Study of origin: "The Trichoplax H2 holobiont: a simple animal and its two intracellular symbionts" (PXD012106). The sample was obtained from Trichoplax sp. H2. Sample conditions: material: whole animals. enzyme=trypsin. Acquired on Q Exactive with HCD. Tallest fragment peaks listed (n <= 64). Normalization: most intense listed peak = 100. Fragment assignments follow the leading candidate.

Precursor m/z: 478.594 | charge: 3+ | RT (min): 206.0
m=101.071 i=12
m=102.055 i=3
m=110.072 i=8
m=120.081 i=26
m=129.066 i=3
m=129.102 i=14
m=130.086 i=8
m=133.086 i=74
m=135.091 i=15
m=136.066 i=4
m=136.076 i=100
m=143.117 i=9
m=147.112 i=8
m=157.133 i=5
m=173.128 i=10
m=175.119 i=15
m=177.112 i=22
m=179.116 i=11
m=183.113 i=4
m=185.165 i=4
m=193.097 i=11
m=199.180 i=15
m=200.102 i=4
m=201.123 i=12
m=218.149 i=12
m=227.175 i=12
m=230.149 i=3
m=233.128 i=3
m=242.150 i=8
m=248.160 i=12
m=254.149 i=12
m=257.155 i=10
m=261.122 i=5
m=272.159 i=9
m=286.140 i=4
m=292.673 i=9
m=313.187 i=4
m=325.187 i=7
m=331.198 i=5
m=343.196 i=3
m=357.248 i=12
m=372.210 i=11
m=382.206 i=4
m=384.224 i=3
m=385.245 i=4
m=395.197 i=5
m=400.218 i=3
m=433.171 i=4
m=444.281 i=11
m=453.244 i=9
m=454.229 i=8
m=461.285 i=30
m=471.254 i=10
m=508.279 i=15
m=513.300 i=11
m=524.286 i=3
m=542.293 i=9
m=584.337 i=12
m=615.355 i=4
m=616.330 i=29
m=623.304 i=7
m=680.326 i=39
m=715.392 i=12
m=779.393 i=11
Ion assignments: {"680.326": "y6", "616.330": "y6-CH4SO", "508.279": "y4", "129.102": "y1-H2O", "248.160": "y2", "584.337": "b6", "201.123": "b2", "254.149": "b3-H2O", "357.248": "a4", "101.071": "Q immonium", "715.392": "y7-CH4SO", "779.393": "y7", "513.300": "b5", "444.281": "y4-CH4SO", "173.128": "a2", "272.159": "b3", "242.150": "internal AAV", "130.086": "y1-NH3", "147.112": "y1", "623.304": "y5", "331.198": "y3-CH4SO", "395.197": "y3", "313.187": "internal AIQ", "433.171": "internal GDLM[Oxidation]", "183.113": "b2-H2O", "385.245": "b4", "286.140": "internal GDL", "384.224": "internal AIQA", "400.218": "internal SAIQ", "230.149": "y2-H2O"}
Matches:
* ISAIQAAVGDLM[Oxidation]TK (99%)
Modified residues: oxidation on M12
Calculated monoisotopic mass: 1432.7596 Da
Share of listed intensity explained: 39%
From protein: Uncharacterized protein (TRIADDRAFT_37628, B3RW70)
Neutral mass: 1432.760 Da
Order taken from the database: I1-S2